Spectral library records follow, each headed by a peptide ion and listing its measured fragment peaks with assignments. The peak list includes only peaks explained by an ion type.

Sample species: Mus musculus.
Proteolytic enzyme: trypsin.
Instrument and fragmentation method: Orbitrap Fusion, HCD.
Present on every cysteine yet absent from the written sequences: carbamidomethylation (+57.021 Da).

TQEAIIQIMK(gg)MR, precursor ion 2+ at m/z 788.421
1) pic 175.1189 / 6 <y1>
2) pic 201.0870 / 4 <internal EA>
3) pic 202.1183 / 3 <a2>
4) pic 212.1029 / 3 <b2-H2O>
5) pic 213.0868 / 2 <b2-NH3>
6) pic 230.1134 / 37 <b2>
7) pic 242.1494 / 2 <internal IQ>
8) pic 258.1081 / 3 <internal QE>
9) pic 306.1592 / 5 <y2>
10) pic 311.1363 / 1 <internal QEA-H2O>
11) pic 314.1711 / 4 <internal EAI>
12) pic 329.1453 / 5 <internal QEA>
13) pic 341.1446 / 3 <b3-H2O>
14) pic 342.1274 / 3 <b3-NH3>
15) pic 355.2353 / 2 <internal IIQ>
16) pic 359.1559 / 23 <b3>
17) pic 374.1862 / 2 <internal MK(gg)>
18) pic 412.1826 / 5 <b4-H2O>
19) pic 413.1659 / 6 <b4-NH3>
20) pic 430.1933 / 28 <b4>
21) pic 442.2313 / 2 <internal QEAI>
22) pic 515.2819 / 4 <a5>
23) pic 525.2661 / 4 <b5-H2O>
24) pic 526.2509 / 2 <b5-NH3>
25) pic 531.2725 / 2 <y3-NH3>
26) pic 543.2756 / 8 <b5>
27) pic 548.2982 / 8 <y3>
28) pic 656.3681 / 2 <b6>
29) pic 662.3087 / 3 <y4-NH3>
30) pic 679.3378 / 24 <y4>
31) pic 792.4231 / 27 <y5>
32) pic 903.4564 / 7 <y6-NH3>
33) pic 920.4812 / 67 <y6>
34) pic 1016.5359 / 5 <y7-NH3>
35) pic 1033.5649 / 100 <y7>
36) pic 1129.6246 / 2 <y8-NH3>
37) pic 1146.6482 / 40 <y8>
38) pic 1200.6483 / 2 <y9-NH3>
39) pic 1217.6863 / 33 <y9>
40) pic 1328.7230 / 2 <y10-H2O>
41) pic 1329.7095 / 2 <y10-NH3>
42) pic 1346.7285 / 39 <y10>
Reliability: 99%

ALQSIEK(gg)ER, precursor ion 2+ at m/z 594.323
1) pic 101.0709 / 14 <Q immonium>
2) pic 157.1334 / 34 <a2>
3) pic 175.1185 / 7 <y1>
4) pic 185.1284 / 19 <b2>
5) pic 198.0864 / 3 <internal QS-H2O>
6) pic 216.0971 / 4 <internal QS>
7) pic 242.1494 / 5 <internal LQ>
8) pic 304.1611 / 5 <y2>
9) pic 313.1871 / 8 <b3>
10) pic 382.2090 / 7 <b4-H2O>
11) pic 400.2189 / 4 <b4>
12) pic 493.2562 / 27 <y7-H2O²⁺>
13) pic 502.2590 / 2 <y7²⁺>
14) pic 546.2987 / 14 <y3>
15) pic 657.3297 / 4 <y4-H2O>
16) pic 675.3410 / 45 <y4>
17) pic 788.4248 / 27 <y5>
18) pic 857.4448 / 4 <y6-H2O>
19) pic 875.4579 / 100 <y6>
20) pic 985.4979 / 8 <y7-H2O>
21) pic 986.4906 / 17 <y7-NH3>
22) pic 1003.5170 / 44 <y7>
Reliability: 99%

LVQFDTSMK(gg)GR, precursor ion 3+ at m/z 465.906
1) pic 104.0526 / 11 <M immonium>
2) pic 120.0807 / 40 <F immonium>
3) pic 171.0763 / 8 <internal TS-H2O>
4) pic 175.1189 / 20 <y1>
5) pic 185.1648 / 100 <a2>
6) pic 189.0870 / 10 <internal TS>
7) pic 213.1595 / 27 <b2>
8) pic 228.1339 / 15 <internal VQ>
9) pic 232.1402 / 35 <y2>
10) pic 263.1018 / 10 <internal FD>
11) pic 341.2180 / 9 <b3>
12) pic 391.1614 / 8 <internal QFD>
13) pic 474.2787 / 57 <y3>
14) pic 574.2791 / 8 <b9-NH3²⁺>
15) pic 583.2754 / 43 <y9-H2O²⁺>
16) pic 588.2912 / 8 <y4-NH3>
17) pic 605.3193 / 65 <y4>
18) pic 674.3376 / 6 <y5-H2O>
19) pic 692.3525 / 73 <y5>
20) pic 793.3973 / 51 <y6>
21) pic 890.4104 / 11 <y7-H2O>
22) pic 908.4291 / 76 <y7>
23) pic 1055.4919 / 44 <y8>
Reliability: 99%

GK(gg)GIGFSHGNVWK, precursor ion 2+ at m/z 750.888
1) pic 129.1021 / 22 <y1-H2O>
2) pic 130.0858 / 12 <y1-NH3>
3) pic 147.1127 / 22 <y1>
4) pic 159.0912 / 20 <W immonium>
5) pic 271.1393 / 45 <internal GNV>
6) pic 283.1395 / 11 <b2-NH3>
7) pic 300.1663 / 24 <b2>
8) pic 333.1913 / 33 <y2>
9) pic 357.1859 / 17 <b3>
10) pic 413.2493 / 11 <internal K(gg)GI>
11) pic 414.2115 / 7 <y7²⁺>
12) pic 432.2621 / 8 <y3>
13) pic 442.2769 / 14 <a4>
14) pic 452.2629 / 6 <b4-H2O>
15) pic 470.2704 / 15 <b4>
16) pic 546.3009 / 9 <y4>
17) pic 601.3071 / 10 <y11²⁺>
18) pic 603.3255 / 36 <y5>
19) pic 722.3837 / 15 <y12²⁺>
20) pic 740.3746 / 27 <y6>
21) pic 827.4202 / 35 <y7>
22) pic 898.4524 / 9 <b8>
23) pic 974.4922 / 18 <y8>
24) pic 1013.5017 / 6 <y9-H2O>
25) pic 1014.4827 / 8 <y9-NH3>
26) pic 1031.5027 / 100 <y9>
27) pic 1069.5206 / 16 <b10>
28) pic 1144.5696 / 21 <y10>
29) pic 1168.5879 / 23 <b11>
30) pic 1183.6075 / 7 <y11-H2O>
31) pic 1184.6000 / 9 <y11-NH3>
32) pic 1201.6097 / 90 <y11>
33) pic 1354.6533 / 8 <b12>
Reliability: 99%

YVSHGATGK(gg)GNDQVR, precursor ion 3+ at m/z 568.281
1) pic 110.0713 / 6 <H immonium>
2) pic 136.0758 / 41 <Y immonium>
3) pic 175.1191 / 12 <y1>
4) pic 195.0881 / 3 <internal HG>
5) pic 197.1037 / 5 <internal SH-CO>
6) pic 225.0983 / 19 <internal SH>
7) pic 235.1442 / 44 <a2>
8) pic 263.1390 / 11 <b2>
9) pic 274.1872 / 6 <y2>
10) pic 282.1199 / 5 <internal SHG>
11) pic 353.1564 / 6 <internal SHGA>
12) pic 402.2462 / 19 <y3>
13) pic 459.2350 / 4 <a4>
14) pic 465.7417 / 6 <y7²⁺>
15) pic 487.2309 / 4 <b4>
16) pic 508.2522 / 3 <b9²⁺>
17) pic 517.2734 / 20 <y4>
18) pic 528.2535 / 8 <b10-NH3²⁺>
19) pic 544.2529 / 5 <b5>
20) pic 587.2957 / 3 <a6>
21) pic 614.2907 / 3 <y5-NH3>
22) pic 615.2896 / 11 <b6>
23) pic 631.3163 / 21 <y5>
24) pic 668.8273 / 3 <y12-NH3²⁺>
25) pic 671.3140 / 7 <y6-NH3>
26) pic 677.3351 / 10 <y12²⁺>
27) pic 688.3380 / 100 <y6>
28) pic 698.3260 / 6 <b7-H2O>
29) pic 711.8449 / 3 <y13-H2O²⁺>
30) pic 712.3428 / 5 <y13-NH3²⁺>
31) pic 716.3379 / 7 <b7>
32) pic 720.8521 / 18 <y13²⁺>
33) pic 755.3533 / 4 <b8-H2O>
34) pic 770.3857 / 4 <y14²⁺>
35) pic 773.3635 / 8 <b8>
36) pic 930.4775 / 5 <y7>
37) pic 987.4993 / 7 <y8>
38) pic 1088.5486 / 5 <y9>
39) pic 1159.5802 / 4 <y10>
40) pic 1216.6038 / 10 <y11>
Reliability: 99%

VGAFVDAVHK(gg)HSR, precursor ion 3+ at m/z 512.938
1) pic 110.0710 / 13 <H immonium>
2) pic 120.0807 / 56 <F immonium>
3) pic 129.1021 / 21 <a2>
4) pic 157.0970 / 50 <b2>
5) pic 175.1185 / 18 <y1>
6) pic 191.1178 / 30 <internal AF-CO>
7) pic 219.1127 / 25 <internal AF>
8) pic 228.1343 / 18 <b3>
9) pic 262.1502 / 13 <y2>
10) pic 276.1328 / 24 <internal GAF>
11) pic 362.1708 / 7 <internal FVD>
12) pic 389.7063 / 22 <y5²⁺>
13) pic 399.2096 / 25 <y3>
14) pic 433.2111 / 14 <internal AFVD>
15) pic 439.2429 / 12 <y6²⁺>
16) pic 474.7606 / 29 <y7²⁺>
17) pic 532.2724 / 41 <y8²⁺>
18) pic 581.8069 / 52 <y9²⁺>
19) pic 641.3491 / 40 <y4>
20) pic 655.3419 / 46 <y10²⁺>
21) pic 690.8614 / 33 <y11²⁺>
22) pic 691.3684 / 37 <y11²⁺+i>
23) pic 710.8600 / 12 <y12-NH3²⁺>
24) pic 719.3718 / 100 <y12²⁺>
25) pic 778.4070 / 84 <y5>
26) pic 877.4750 / 28 <y6>
27) pic 948.5157 / 31 <y7>
28) pic 1063.5389 / 59 <y8>
29) pic 1162.6053 / 19 <y9>
Reliability: 99%